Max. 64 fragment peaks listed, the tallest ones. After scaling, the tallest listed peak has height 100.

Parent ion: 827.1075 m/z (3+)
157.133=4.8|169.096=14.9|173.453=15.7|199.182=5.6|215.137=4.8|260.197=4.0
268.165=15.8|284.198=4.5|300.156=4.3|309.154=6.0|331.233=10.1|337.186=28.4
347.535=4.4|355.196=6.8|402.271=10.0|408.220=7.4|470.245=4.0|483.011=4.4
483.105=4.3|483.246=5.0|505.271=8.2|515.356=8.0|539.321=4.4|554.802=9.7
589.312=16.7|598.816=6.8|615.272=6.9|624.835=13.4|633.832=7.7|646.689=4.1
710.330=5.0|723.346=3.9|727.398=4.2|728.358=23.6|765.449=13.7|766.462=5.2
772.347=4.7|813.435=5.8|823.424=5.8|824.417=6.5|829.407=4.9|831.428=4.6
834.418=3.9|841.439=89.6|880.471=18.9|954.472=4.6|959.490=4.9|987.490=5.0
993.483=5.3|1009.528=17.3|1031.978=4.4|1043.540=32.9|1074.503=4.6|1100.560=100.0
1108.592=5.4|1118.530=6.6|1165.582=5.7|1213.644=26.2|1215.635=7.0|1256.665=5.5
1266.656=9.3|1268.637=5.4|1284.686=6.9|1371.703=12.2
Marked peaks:
260.197	y2
331.233	y3
402.271	y4
515.356	y5
765.449	y7
880.471	y8
1043.540	y9
1100.560	y10
1213.644	y11
1284.686	y12
1371.703	y13
615.272	b5
728.358	b6
841.439	b7
1009.528	b9
505.271	b9^2
1108.592	b10
554.802	b10^2
1266.656	b12
633.832	b12^2
598.816	y11-NH3^2
823.424	b7-H2O
824.417	b7-NH3
589.312	b11-H2O^2
624.835	b12-H2O^2
169.096	int(PA)
268.165	int(PAV)
355.196	int(PAVS)
539.321	int(PAVSAL)
Putative peptide: NKQEDIIPAVSALGYDSYLAAIK (high)
Modifications: none; Cleavages seen: 15 of 22; Source protein: ABC transporter substrate-binding protein (ABID13_004169, A0A3E2VQC3); Residues: 303-325; Taxon: Enterocloster citroniae

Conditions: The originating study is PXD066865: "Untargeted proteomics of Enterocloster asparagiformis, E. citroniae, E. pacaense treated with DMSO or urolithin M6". Sample conditions: material: cell lysate; treatment: vehicle (DMSO); time: 4 h. Digestion: trypsin. Source instrument: Orbitrap Fusion.